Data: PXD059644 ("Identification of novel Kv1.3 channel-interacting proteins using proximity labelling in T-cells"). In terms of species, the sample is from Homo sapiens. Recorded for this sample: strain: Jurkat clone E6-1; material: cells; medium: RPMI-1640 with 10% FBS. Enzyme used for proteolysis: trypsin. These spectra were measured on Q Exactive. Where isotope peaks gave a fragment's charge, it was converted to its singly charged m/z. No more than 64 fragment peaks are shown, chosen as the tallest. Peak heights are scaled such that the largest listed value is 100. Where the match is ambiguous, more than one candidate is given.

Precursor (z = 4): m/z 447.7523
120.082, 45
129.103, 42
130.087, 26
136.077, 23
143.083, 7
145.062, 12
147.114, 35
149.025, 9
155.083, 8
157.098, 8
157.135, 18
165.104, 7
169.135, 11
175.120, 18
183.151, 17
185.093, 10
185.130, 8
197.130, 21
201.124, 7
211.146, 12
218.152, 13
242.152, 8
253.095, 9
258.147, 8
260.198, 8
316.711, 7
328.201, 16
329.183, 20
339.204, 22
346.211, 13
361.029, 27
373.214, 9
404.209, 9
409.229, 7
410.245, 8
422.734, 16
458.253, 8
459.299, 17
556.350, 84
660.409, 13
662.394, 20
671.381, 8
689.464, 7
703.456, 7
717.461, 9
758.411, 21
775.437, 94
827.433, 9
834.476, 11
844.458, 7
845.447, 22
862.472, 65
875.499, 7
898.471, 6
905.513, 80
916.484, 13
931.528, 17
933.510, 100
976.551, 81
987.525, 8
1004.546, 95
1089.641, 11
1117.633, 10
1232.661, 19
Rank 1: RRPLHDSAALDPLQAK (secure, 99%)
Mods: none
Elemental formula: C77H130N26O23
Theoretical neutral mass: 1786.9802 Da
Mass error: -0.1 ppm
Intensity explained: 78%
From protein: Transcription factor 12 (TCF12, Q99081)
Position in protein: 166-181
Observed mass: 1786.980 Da
Fragment ions: 147.114 y1; 218.152 y2; 346.211 y3; 459.299 y4; 556.350 y5; 671.381 y6; 175.120 b4^3; 660.409 b5; 775.437 b6; 862.472 b7; 933.510 b8; 1004.546 b9; 1117.633 b10; 373.214 b10^3; 1232.661 b11; 129.103 y1-18; 130.087 y1-17; 201.124 y2-17; 328.201 y3-18; 329.183 y3-17; 758.411 b6-17; 844.458 b7-18; 845.447 b7-17; 422.734 b7-18^2; 916.484 b8-17; 458.253 b8-18^2; 987.525 b9-17; 834.476 a7; 905.513 a8; 976.551 a9; 1089.641 a10; 143.083 int AA; 157.135 int AL-28; 183.151 int PL-28; 185.130 int AL; 211.146 int PL; 242.152 int LQ; 253.095 int HD; 339.204 int PLQ; 410.245 int PLQA